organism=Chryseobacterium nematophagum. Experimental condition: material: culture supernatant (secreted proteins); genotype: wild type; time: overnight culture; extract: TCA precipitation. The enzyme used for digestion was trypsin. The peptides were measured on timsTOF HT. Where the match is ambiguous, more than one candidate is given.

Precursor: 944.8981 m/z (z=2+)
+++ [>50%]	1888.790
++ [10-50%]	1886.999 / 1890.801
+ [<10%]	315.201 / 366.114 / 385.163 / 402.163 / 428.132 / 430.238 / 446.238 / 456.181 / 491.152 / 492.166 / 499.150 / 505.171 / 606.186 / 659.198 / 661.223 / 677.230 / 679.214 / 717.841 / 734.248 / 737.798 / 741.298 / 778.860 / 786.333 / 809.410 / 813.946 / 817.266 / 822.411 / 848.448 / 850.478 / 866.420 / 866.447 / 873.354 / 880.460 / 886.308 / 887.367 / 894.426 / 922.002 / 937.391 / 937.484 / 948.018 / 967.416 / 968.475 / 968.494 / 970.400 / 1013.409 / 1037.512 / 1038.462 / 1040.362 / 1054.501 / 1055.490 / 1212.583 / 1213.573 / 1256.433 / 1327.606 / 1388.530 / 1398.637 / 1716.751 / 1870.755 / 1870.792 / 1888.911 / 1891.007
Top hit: GDC[+57.0215]SAADGTSTGGHWNPAK - 0.90
Precursor mass error: +0.6 ppm
Explained intensity: 46%
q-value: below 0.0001
Source protein: Superoxide dismutase family protein (D1631_03185, A0A3M7TDQ3)
Observed mass: 1887.782 Da
Order taken from the database: G1-D2, S4-A5, S10-T11, G13-N16, P17-K19
Fragment ions:
1888.790,p
1716.751,y17
1054.501,y10
491.152,b5
677.230,b7
315.201,y3
1398.637,y14
817.266,b9-H2O
1212.583,y12
1327.606,y13
778.860,y16++
866.420,y8
809.410,y7
659.198,b7-H2O
734.248,b8